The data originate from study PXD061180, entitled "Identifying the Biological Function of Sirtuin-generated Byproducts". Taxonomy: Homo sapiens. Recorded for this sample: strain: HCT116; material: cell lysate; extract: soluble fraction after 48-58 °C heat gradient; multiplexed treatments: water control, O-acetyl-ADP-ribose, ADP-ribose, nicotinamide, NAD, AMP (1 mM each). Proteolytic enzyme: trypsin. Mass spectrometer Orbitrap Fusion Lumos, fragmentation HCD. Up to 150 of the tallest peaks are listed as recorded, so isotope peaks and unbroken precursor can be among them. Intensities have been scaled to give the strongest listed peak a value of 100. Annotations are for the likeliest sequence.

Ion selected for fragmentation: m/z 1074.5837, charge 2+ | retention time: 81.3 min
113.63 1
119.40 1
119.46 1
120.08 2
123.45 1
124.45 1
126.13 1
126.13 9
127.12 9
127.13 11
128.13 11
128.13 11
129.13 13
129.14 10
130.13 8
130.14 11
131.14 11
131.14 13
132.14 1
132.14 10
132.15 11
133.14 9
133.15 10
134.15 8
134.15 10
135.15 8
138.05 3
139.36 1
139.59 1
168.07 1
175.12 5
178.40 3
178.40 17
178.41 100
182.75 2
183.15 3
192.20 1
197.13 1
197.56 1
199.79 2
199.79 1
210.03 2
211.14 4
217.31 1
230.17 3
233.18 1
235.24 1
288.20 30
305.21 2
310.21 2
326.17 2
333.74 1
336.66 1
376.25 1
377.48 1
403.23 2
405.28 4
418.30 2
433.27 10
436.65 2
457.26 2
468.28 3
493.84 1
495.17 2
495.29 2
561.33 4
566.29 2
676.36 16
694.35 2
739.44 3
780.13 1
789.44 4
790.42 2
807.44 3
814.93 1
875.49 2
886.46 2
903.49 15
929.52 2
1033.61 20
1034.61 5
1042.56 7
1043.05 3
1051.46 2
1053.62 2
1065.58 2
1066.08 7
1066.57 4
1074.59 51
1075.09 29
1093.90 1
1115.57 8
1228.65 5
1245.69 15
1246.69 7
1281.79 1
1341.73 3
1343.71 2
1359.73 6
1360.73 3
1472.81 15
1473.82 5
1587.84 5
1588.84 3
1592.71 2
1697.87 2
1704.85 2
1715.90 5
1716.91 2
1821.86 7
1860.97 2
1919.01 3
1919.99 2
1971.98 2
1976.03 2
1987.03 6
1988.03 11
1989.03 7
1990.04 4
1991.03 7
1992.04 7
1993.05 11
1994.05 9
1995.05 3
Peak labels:
  175.12 y1
  288.20 y2
  403.23 y3
  566.29 y4
  694.35 y5
  807.44 y6
  1033.61 y8
  1245.69 y10
  1359.73 y11
  1472.81 y12
  1587.84 y13
  1715.90 y14
  433.27 b1
  561.33 b2
  676.36 b3
  789.44 b4
  903.49 b5
  1115.57 b7
  1228.65 b8
  1341.73 b9
  1860.97 b13
  790.42 y6-NH3
  886.46 b5-NH3
  405.28 a1
  875.49 a5
  1065.58 parent-H2O²⁺
  1066.08 parent-NH3²⁺
  1074.59 parent²⁺
  326.17 internal PDL
  305.21 cleaved tag
  126.13 tag reporter
  126.13 tag reporter
  127.12 tag reporter
  127.13 tag reporter
  128.13 tag reporter
  128.13 tag reporter
  129.13 tag reporter
  129.14 tag reporter
  130.13 tag reporter
  130.14 tag reporter
  131.14 tag reporter
  131.14 tag reporter
  132.14 tag reporter
  132.14 tag reporter
  132.15 tag reporter
  133.14 tag reporter
  133.15 tag reporter
  134.15 tag reporter
  134.15 tag reporter
  135.15 tag reporter
  1034.61 y8 iso1
  1066.57 parent-NH3²⁺ iso1
  1075.09 parent²⁺ iso1
  1246.69 y10 iso1
  1360.73 y11 iso1
  1473.82 y12 iso1
  1588.84 y13 iso1
  1716.91 y14 iso1
Possible peptides:
  [TMTpro]-QQDLNPDLILQYDIR | 99%
Modifications: a TMTpro tag on the N-terminus; Elemental formula: C89[13C]7H155N23[15N]2O30; Mass error: -0.9 ppm; Bond coverage: 13 of 14; From protein: DNA polymerase alpha catalytic subunit (POLA1, P09884); Residues: 931-945; Taxon: Homo sapiens; Order taken from the database: P6-D7